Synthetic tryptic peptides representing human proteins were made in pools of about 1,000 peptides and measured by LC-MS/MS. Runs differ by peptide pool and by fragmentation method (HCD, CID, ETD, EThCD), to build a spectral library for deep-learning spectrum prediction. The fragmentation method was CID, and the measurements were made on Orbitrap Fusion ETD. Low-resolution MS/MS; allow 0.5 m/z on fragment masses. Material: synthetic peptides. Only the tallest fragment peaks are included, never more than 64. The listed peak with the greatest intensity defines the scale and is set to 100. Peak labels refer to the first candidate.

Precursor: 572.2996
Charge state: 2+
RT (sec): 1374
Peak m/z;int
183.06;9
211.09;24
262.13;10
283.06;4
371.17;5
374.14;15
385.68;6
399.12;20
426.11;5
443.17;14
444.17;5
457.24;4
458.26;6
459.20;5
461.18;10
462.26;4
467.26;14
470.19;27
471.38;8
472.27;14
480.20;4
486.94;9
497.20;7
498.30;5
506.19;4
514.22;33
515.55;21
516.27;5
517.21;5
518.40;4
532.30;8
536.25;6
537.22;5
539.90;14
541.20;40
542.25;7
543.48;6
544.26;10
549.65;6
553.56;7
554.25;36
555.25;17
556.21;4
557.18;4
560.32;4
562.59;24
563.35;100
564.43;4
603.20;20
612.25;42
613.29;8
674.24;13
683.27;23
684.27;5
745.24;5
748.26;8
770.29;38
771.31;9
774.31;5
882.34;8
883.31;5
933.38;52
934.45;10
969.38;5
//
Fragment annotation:
262.13	y2 +SR
399.12	y3 +H
470.19	y4 +A
541.20	y5 +A
612.25	y6 +A
683.27	y7 +A
770.29	y8 +S
385.68	y8^2+
933.38	y9 +Y
467.26	y9^2+
211.09	b2 +(+26)-LA
374.14	b3 +Y
461.18	b4 +S
532.30	b5 +A
603.20	b6 +A
674.24	b7 +A
745.24	b8 +A
882.34	b9 +H
969.38	b10 +S
443.17	b4-H2O
514.22	b5-H2O
183.06	a2
563.35	precursor-H2O^2+
462.26	b4 13C
471.38	y4 13C
542.25	y5 13C
613.29	y6 13C
684.27	y7 13C
771.31	y8 13C
883.31	b9 13C
934.45	y9 13C
Best hit: (+26)-LAYSAAAAHSR
Chance of being right: 0.80
Alternative assignments: anything else (0.20)
Neutral mass: 1142.585 Da